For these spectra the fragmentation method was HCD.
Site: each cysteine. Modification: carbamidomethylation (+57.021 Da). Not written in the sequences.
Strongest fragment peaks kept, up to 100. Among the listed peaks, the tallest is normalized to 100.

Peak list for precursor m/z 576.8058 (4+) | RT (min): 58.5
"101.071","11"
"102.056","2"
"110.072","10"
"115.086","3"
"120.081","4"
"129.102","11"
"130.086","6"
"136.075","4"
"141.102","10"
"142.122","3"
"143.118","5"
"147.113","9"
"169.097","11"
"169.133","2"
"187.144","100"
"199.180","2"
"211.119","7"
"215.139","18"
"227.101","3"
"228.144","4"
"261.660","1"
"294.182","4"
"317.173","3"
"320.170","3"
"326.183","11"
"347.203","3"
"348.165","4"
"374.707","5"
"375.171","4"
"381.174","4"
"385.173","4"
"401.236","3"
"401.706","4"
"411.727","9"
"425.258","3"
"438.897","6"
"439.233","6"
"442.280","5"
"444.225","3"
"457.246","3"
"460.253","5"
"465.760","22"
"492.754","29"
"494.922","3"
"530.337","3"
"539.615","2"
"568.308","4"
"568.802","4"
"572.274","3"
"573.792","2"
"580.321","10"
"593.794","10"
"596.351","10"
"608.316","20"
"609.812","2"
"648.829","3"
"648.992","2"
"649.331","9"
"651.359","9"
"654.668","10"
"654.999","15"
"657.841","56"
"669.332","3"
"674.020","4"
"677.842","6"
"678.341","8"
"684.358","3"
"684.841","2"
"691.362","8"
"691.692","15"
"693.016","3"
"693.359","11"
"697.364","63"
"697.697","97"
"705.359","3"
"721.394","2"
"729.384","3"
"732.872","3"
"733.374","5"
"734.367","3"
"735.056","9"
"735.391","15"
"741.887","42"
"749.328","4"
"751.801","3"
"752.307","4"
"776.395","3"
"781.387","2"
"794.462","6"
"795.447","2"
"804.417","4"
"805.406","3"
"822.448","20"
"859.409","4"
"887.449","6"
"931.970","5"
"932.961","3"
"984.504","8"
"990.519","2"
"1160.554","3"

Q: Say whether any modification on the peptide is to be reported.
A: The answer is no.

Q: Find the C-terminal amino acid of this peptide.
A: The residue is lysine (K).

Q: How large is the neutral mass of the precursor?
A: It is 2303.194 Da, since (m/z − 1.00728) × 4 gives that value.

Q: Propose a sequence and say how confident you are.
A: TLARPGPEPAPATDERDRVQK
Estimated confidence: firm

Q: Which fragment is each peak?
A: y1 at 147.11; y4 at 530.34; y6++ at 401.24; y7++ at 465.76; y9++ at 573.79; y11++ at 657.84; y11+++ at 438.90; y12++ at 693.36; y13++ at 741.89; y13+++ at 494.92; y17++ at 931.97; y19+++ at 697.36; y20+++ at 735.06; b2 at 215.14; b4 at 442.28; b6 at 596.35; b7++ at 347.20; b8 at 822.45; b8++ at 411.73; b9++ at 460.25; y1-H2O at 129.10; y1-NH3 at 130.09; y7-NH3++ at 457.25; y11-H2O++ at 648.83; y11-NH3++ at 649.33; y12-H2O++ at 684.36; y12-NH3++ at 684.84; y13-NH3++ at 733.37; a2 at 187.14; int(PA-CO) at 141.10; int(PA) at 169.10; int(PE) at 227.10; int(AR) at 228.14; int(PGPE) at 381.17; int(PATD) at 385.17; imm(Q) at 101.07; imm(E) at 102.06; y11+++ 13C at 439.23; y19+++ 13C at 697.70; y20+++ 13C at 735.39